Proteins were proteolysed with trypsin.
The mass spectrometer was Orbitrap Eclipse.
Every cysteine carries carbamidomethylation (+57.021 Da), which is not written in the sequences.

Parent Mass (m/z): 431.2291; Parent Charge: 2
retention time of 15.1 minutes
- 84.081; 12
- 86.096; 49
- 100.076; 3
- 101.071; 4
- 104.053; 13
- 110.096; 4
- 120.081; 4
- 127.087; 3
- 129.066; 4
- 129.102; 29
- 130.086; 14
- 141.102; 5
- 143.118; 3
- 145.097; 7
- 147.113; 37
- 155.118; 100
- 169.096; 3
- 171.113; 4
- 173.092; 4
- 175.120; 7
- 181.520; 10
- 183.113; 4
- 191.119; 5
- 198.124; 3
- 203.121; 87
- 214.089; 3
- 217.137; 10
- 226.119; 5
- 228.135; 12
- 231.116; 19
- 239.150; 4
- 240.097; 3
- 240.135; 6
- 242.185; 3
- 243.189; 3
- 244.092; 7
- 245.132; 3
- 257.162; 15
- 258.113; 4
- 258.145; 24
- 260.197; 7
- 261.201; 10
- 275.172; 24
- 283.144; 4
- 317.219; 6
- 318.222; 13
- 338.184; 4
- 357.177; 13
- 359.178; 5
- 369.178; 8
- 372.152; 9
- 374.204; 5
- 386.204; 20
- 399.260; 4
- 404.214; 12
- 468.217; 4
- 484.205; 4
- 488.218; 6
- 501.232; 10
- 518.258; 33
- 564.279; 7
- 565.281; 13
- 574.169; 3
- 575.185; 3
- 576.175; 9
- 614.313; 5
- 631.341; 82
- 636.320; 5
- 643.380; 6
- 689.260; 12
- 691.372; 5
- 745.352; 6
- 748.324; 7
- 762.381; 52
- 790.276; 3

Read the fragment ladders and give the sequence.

Taking the precursor at m/z 431.2291 with its charge of 2+, we get a neutral mass of 860.444 Da.

y ladder, read from the C-terminal end, beginning with water plus a proton (19.018):
y1 147.113: +128.095 = K
y2 275.172: +128.059 = Q
y3 404.214: +129.042 = E
y4 518.258: +114.044 = N
y5 631.341: +113.083 = L/I
y6 762.381: +131.040 = M
MH+ - last y ion: 99.07 = V

For the matched peptide, VMLNEQK, the calculated mass is 860.443 Da. The masses do not tell L from I, so that choice is not read from the ladders.

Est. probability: 0.99
What each peak is: {"a2": 203.121, "y5": 631.341, "y6": 762.381, "imm(L/I)": 86.096, "y1": 147.113, "y4": 518.258, "y1-H2O": 129.102, "y2-NH3": 258.145, "y2": 275.172, "y3-H2O": 386.204, "b2": 231.116, "y2-H2O": 257.162, "y1-NH3": 130.086, "imm(M)": 104.053, "int. LNE": 357.177, "int. LN": 228.135, "imm(K-NH3)": 84.081, "y3": 404.214, "int. ML-CO": 217.137, "y4-NH3": 501.232, "int. NEQ": 372.152, "int. NE": 244.092, "int. MLNE": 488.218, "y6-NH3": 745.352, "y5-NH3": 614.313, "imm(Q)": 101.071, "int. ML": 245.132}